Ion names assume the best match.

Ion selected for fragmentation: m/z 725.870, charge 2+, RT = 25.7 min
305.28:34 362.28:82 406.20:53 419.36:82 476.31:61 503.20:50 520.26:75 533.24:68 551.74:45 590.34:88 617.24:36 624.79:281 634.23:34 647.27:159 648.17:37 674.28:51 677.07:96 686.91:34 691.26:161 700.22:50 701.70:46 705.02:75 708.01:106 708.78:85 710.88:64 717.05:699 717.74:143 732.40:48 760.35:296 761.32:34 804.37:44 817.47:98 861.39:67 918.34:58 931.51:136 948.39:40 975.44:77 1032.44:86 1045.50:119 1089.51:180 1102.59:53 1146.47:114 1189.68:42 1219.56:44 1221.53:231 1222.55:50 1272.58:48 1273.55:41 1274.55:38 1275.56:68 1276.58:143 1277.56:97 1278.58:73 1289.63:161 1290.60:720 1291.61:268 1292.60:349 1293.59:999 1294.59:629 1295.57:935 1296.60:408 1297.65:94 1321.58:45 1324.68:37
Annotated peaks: 362.28 = b1; 406.20 = y4; 419.36 = b2; 476.31 = b3; 503.20 = y5-NH3; 520.26 = y5; 533.24 = b4; 590.34 = b5; 617.24 = y6-NH3; 634.23 = y6; 647.27 = b6; 648.17 = b6 iso1; 674.28 = y7-NH3; 691.26 = y7; 717.05 = p-H2O^2+; 732.40 = a7; 760.35 = b7; 761.32 = b7 iso1; 804.37 = y8; 817.47 = b8; 861.39 = y9; 918.34 = y10; 931.51 = b9; 975.44 = y11; 1032.44 = y12; 1045.50 = b10; 1089.51 = y13; 1102.59 = b11; 1189.68 = b12; 1276.58 = b13; 1277.56 = b13 iso1
Best match: (+304.21)-GGGGGGLGNNGSSR (confidence 99%)
PTMs: a TMTpro tag on the N-terminus
Formula: C50[13C]7H96N20[15N]2O22
Calculated mass: 1449.7245 Da
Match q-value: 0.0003
Species: Homo sapiens
Order not shown by the fragments: none

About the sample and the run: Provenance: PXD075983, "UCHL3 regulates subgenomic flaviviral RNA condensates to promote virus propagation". Derived from Homo sapiens. Digestion protease: trypsin. Which instrument and fragmentation? Q Exactive HF and CID. MS2 resolution: low (0.5 m/z tolerance).